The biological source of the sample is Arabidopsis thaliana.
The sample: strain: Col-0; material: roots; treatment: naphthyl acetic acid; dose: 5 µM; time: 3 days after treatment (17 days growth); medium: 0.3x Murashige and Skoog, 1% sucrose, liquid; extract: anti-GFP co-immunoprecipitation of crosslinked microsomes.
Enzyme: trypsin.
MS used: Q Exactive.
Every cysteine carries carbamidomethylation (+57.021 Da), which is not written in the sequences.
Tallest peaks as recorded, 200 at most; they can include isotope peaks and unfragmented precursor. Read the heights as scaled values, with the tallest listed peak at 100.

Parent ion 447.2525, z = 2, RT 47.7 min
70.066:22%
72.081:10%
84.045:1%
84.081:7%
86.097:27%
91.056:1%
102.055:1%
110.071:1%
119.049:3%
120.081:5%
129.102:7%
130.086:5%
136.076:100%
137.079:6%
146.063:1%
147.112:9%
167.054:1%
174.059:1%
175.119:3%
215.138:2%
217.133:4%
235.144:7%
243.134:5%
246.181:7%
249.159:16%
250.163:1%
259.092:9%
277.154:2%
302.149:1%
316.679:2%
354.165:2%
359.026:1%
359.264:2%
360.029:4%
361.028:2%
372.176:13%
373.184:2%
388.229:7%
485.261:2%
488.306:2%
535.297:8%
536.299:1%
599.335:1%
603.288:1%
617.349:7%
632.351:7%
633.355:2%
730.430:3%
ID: YLEELVK (99%)
PTMs: none; Molecular formula: C42H68N8O13; Calculated monoisotopic mass: 892.4906 Da; Mass error: -0.2 ppm; Precursor neutral mass: 892.490 Da; Order not shown by the fragments: none
Fragment assignments: 72.08 (imm. V); 84.05 (imm. E-H2O); 84.08 (imm. K-NH3); 86.10 (imm. L/I); 102.06 (imm. E); 129.10 (y(1)-H2O); 130.09 (y(1)-NH3); 136.08 (imm. Y); 137.08 (imm. Y 13C); 147.11 (y(1)); 215.14 (int. LE-CO); 243.13 (int. LE); 246.18 (y(2)); 249.16 (a(2)); 250.16 (a(2) 13C); 259.09 (int. EE); 277.15 (b(2)); 354.17 (int. LEE-H2O); 359.26 (y(3)); 372.18 (int. LEE); 485.26 (int. LEEL); 488.31 (y(4)); 599.34 (y(5)-H2O); 617.35 (y(5)); 730.43 (y(6))